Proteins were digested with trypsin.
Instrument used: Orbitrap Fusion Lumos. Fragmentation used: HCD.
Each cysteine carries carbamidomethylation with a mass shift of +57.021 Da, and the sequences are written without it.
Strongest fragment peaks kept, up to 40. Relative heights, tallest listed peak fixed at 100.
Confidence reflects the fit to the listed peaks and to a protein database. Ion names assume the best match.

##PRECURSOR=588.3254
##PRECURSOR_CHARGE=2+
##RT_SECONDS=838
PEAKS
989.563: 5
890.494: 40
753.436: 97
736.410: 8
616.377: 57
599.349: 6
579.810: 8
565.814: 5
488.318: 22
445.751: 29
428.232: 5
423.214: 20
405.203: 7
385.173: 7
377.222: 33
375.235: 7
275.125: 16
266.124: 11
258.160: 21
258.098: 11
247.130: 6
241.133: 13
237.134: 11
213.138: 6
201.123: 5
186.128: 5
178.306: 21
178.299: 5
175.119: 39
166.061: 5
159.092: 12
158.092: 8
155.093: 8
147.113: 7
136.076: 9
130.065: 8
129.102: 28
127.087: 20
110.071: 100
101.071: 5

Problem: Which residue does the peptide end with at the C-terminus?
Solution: R, that is, arginine.

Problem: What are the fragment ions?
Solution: y1 175.119; y3 375.235; y4 488.318; y5 616.377; y6 753.436; y6(2+) 377.222; y7 890.494; y7(2+) 445.751; y8 989.563; b3 423.214; y1-NH3 158.092; y5-NH3 599.349; y6-NH3 736.410; b3-H2O 405.203; a2 258.160; precursor-NH3(2+) 579.810; internal TV 201.123; internal VH 237.134; internal HH-CO 247.130; internal HQ 266.124; internal HH 275.125; imm. Q 101.071; imm. H 110.071; imm. W 159.092

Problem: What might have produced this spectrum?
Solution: WVHHQLTVR
Estimated confidence: 0.99

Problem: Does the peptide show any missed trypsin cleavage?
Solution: No site was missed.

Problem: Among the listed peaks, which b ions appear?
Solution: b3.

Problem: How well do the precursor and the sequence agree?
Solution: The calculated m/z comes out at 588.3253, for an error of +0.2 ppm.